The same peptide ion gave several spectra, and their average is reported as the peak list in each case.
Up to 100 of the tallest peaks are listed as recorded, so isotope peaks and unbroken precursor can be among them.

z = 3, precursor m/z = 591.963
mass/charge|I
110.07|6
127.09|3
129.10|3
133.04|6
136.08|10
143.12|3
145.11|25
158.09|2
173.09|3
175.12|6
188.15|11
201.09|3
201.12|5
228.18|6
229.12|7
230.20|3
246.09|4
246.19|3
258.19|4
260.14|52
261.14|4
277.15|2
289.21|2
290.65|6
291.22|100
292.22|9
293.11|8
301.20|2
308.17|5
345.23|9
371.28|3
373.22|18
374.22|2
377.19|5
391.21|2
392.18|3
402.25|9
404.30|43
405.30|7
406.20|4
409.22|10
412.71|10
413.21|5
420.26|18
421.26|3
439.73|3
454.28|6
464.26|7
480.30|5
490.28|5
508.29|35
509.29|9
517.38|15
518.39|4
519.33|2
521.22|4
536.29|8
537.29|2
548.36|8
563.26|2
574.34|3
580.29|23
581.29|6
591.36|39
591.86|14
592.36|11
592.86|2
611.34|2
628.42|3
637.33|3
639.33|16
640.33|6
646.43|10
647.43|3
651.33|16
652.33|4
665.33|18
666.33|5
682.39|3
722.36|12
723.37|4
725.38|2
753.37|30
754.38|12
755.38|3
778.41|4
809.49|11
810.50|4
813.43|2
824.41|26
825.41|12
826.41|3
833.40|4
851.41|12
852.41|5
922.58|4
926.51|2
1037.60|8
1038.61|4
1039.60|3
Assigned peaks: y1 +K(itraq4) 291.22; y2 +E 420.26; y3 +C(cam) 580.29; y3^2 290.65; y4 +A 651.33; y5 +A 722.36; y6 +E 851.41; b1 +(itraq4)-Y 308.17; b2 +T 409.22; b3 +V 508.29; b4 +M 639.33; b5 +N 753.37; b6 +A 824.41; y2-18 402.25; y3-17 563.26; y6-18 833.40; b2-18 391.21; b3-18 490.28; a3 480.30; a4 611.34; a5 725.38; EA-28 internal 173.09; EA internal 201.09; TV internal 201.12; VE internal 229.12; MN internal 246.09; C(cam) immonium 133.04; Y immonium 136.08; intact tag 145.11; y1 iso1 292.22; y2 iso1 421.26; b3 iso1 509.29; y3 iso1 581.29; b4 iso1 640.33; y4 iso1 652.33; y5 iso1 723.37; b5 iso1 754.38; b5 iso2 755.38; b6 iso1 825.41; b6 iso2 826.41; y6 iso1 852.41
Best candidate: (itraq4)-YTVMNAVEAAC(cam)EK(itraq4), 99%
Mods: an iTRAQ 4-plex tag on the N-terminus, carbamidomethylation on C11 and an iTRAQ 4-plex tag on K13 | Share of listed intensity explained: 52% | Cleavages seen: 12 of 12 | Stretches of unproven order: none

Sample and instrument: The sample was sourced from Plasmodium falciparum. Fragmentation: HCD.